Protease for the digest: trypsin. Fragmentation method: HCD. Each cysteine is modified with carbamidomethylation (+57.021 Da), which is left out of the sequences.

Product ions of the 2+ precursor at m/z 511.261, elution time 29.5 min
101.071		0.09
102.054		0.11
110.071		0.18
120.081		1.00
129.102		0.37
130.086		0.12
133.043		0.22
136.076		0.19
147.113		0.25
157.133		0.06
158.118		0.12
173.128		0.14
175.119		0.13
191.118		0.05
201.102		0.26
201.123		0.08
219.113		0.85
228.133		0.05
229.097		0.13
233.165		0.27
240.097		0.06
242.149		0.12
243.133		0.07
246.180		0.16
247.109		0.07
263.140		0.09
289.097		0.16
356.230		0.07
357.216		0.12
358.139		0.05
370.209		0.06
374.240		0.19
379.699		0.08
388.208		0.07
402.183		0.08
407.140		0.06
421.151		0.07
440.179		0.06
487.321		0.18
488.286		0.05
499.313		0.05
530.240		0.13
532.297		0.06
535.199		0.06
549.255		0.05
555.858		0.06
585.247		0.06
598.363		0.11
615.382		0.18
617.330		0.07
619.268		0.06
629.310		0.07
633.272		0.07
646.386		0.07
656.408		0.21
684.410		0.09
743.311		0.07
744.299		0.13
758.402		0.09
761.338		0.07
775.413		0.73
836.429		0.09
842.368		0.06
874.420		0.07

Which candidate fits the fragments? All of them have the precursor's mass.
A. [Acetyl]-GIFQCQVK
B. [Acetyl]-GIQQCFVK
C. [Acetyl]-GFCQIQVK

The answer is C.

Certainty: firm, 99%
Identified fragments: 101.07 Q immonium, 120.08 F immonium, 129.10 y1-H2O, 130.09 y1-NH3, 133.04 C(cam) immonium, 147.11 y1, 219.11 a2, 228.13 QV internal, 229.10 b2-H2O, 242.15 QI internal, 246.18 y2, 247.11 b2, 289.10 CQ internal, 356.23 y3-H2O, 357.22 y3-NH3, 370.21 QIQ internal, 374.24 y3, 379.70 y6-NH3^2+, 388.21 y6^2+, 402.18 CQI internal, 407.14 b3, 487.32 y4, 530.24 CQIQ internal, 535.20 b4, 598.36 y5-NH3, 615.38 y5, 775.41 y6